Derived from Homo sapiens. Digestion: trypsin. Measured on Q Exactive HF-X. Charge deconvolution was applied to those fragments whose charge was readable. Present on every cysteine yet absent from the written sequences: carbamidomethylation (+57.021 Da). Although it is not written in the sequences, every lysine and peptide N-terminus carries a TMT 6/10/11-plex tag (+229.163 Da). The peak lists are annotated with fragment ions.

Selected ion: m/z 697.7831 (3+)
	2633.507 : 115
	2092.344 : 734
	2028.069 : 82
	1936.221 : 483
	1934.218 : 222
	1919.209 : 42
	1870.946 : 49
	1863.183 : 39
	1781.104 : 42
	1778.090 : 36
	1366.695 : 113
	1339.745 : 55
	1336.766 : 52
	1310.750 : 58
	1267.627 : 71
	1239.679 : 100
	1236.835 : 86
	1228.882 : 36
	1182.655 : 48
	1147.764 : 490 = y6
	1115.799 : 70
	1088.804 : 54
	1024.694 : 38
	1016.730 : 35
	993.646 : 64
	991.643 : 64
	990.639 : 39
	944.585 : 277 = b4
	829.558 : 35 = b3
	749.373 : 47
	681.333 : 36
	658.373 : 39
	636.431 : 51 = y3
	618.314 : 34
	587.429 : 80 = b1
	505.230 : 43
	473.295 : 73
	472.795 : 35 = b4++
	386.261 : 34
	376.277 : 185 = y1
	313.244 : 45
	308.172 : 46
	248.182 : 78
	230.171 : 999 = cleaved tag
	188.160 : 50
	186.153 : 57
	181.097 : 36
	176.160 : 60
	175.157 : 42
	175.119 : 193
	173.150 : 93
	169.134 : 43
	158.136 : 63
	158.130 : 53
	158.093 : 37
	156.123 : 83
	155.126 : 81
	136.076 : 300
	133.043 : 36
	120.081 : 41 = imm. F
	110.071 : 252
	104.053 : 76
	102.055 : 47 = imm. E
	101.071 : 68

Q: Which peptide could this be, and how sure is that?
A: {"KLEDGPKFLK": "very strong, 99%"}

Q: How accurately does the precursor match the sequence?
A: The calculated m/z is 697.7831, so the error is 0.0 ppm.

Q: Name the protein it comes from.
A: Elongation factor 1-alpha 1 (EEF1A1, P68104), residues 386 to 395; number of other genes with the same peptide: 1.

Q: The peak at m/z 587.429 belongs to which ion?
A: m/z 587.429 is identified as b1, representing the first residue (K), charge 1+.

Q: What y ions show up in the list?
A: y1, y3 and y6.